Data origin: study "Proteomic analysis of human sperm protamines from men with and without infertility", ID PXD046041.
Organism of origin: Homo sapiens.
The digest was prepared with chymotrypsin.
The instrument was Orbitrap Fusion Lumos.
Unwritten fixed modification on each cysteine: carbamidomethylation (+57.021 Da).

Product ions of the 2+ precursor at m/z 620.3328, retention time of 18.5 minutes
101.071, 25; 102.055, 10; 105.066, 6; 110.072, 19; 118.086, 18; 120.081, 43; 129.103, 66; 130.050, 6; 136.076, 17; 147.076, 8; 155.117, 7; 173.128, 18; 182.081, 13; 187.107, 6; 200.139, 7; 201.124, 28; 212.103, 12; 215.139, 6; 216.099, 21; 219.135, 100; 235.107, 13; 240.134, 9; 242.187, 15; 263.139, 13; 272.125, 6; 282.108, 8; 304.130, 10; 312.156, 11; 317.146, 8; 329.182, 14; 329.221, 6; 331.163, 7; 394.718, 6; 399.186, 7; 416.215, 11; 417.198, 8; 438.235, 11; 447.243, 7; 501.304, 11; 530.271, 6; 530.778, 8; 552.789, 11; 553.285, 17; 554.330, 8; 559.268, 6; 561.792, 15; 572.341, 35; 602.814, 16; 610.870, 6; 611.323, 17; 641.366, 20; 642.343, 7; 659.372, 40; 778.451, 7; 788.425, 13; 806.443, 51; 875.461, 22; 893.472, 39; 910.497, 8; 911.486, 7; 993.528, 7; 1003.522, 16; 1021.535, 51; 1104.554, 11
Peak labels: 118.086 (y1), 219.135 (y2), 242.187 (b2), 329.221 (b3), 501.304 (b5), 572.341 (b6), 659.372 (b7), 806.443 (b8), 893.472 (b9), 447.243 (b9(2+)), 1021.535 (b10), 561.792 (b11(2+)), 201.124 (y2-H2O), 329.182 (y3-H2O), 416.215 (y4-H2O), 417.198 (y4-NH3), 554.330 (b6-H2O), 641.366 (b7-H2O), 642.343 (b7-NH3), 788.425 (b8-H2O), 394.718 (b8-H2O(2+)), 875.461 (b9-H2O), 438.235 (b9-H2O(2+)), 1003.522 (b10-H2O), 552.789 (b11-H2O(2+)), 553.285 (b11-NH3(2+)), 778.451 (a8), 611.323 (precursor-H2O(2+)), 216.099 (SQ internal), 235.107 (SF internal), 317.146 (SQT internal), 331.163 (STAA internal), 101.071 (Imm-Q), 120.081 (Imm-F)
Top candidate: KLSTAASFSQTV
Confidence in the match: 99%
PTMs: none
Mass error: +0.3 ppm
Intensity explained: 68%
Organism: Bos taurus
Precursor neutral mass: 1238.651 Da
Cleavage: one end was not made by the enzyme